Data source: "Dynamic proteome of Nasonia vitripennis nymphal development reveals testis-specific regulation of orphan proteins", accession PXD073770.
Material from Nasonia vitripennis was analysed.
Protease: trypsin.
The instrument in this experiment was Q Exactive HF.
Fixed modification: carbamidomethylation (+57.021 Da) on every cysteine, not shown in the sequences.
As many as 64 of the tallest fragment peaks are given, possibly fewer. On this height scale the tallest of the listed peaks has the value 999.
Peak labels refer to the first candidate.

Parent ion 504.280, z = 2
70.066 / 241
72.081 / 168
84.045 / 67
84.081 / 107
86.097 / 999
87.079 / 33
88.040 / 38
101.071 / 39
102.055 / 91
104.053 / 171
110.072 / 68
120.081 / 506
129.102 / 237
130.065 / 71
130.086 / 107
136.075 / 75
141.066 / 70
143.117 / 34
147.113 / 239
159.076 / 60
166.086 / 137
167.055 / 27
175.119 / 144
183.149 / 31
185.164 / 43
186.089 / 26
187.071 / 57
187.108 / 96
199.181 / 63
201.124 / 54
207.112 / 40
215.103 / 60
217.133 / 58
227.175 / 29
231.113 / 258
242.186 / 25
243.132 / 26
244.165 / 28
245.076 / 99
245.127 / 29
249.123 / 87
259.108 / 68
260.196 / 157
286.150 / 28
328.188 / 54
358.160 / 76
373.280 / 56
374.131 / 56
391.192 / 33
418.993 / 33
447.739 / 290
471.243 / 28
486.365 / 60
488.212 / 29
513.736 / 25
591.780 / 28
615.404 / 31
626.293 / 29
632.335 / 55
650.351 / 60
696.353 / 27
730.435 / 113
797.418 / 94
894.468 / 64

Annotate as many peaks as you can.
- 147.113: y1 +K
- 260.196: y2 +L
- 650.351: y5 +NEF
- 797.418: y6 +F
- 894.468: y7 +P
- 447.739: y7 2+
- 129.102: y1-H2O
- 130.086: y1-NH3
- 242.186: y2-H2O
- 632.335: y5-H2O
- 183.149: a2
- 217.133: int PF-CO
- 245.127: int PF
- 488.212: int PFNE
- 70.066: Imm-P
- 84.045: Imm-E-H2O
- 84.081: Imm-K-NH3
- 86.097: Imm-L/I
- 102.055: Imm-E
- 120.081: Imm-F

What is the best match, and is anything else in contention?
1. IPFNEFLK [99%]

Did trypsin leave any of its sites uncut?
It has none.

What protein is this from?
non-specific serine/threonine protein kinase (A0A7M7QLY2), residues 1002 to 1009; it is shared, with other genes numbering 7.

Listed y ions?
y1, y2, y5, y6 and y7.

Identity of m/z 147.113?
m/z 147.113: y1, the last residue (K), charge 1+.